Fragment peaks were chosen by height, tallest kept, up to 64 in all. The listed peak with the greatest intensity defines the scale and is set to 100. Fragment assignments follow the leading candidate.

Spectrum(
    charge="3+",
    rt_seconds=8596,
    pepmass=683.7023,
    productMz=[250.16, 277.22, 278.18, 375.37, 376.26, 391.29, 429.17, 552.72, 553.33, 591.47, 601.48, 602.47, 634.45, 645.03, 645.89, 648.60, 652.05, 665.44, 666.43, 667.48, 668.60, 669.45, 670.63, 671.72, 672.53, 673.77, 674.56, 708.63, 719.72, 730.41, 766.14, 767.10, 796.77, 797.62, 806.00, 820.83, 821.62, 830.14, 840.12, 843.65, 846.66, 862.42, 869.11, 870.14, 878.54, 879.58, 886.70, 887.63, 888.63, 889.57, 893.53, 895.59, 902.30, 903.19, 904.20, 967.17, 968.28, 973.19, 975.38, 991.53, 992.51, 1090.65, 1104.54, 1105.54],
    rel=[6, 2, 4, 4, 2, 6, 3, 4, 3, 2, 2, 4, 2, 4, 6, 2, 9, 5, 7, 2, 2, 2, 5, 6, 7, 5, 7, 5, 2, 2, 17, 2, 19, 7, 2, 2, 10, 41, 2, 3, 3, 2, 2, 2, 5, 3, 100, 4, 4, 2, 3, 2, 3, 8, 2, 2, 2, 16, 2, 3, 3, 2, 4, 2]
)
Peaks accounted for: {"y9+": 1104.54, "y9++": 552.72, "y10++ +V": 602.47, "y11++ +V": 652.05, "y12++ +L": 708.63, "y13++ +D": 766.14, "y14++ +Q": 830.14, "y15++ +L": 886.70, "b2+ +NY": 278.18, "b3+ +L": 391.29, "a2+": 250.16, "y9+ isotope": 1105.54}
Rank 1: NYLQDLVVPVLDEKFEK (0.99)
Modified residues: none | Monoisotopic mass: 2048.0830 Da | Precursor error: +1.0 ppm | Matched intensity: 50% | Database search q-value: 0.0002 | Precursor neutral mass: 2048.085 Da

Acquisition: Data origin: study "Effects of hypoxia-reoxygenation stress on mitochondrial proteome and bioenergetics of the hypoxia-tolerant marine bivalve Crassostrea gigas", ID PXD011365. Sample from Magallana gigas. Experimental condition: material: gill mitochondria; extract: phosphoprotein-enriched mitochondrial proteins. The proteins had been digested by trypsin. Dissociation method: CID. The fragment scans are low resolution (about ±0.5 m/z).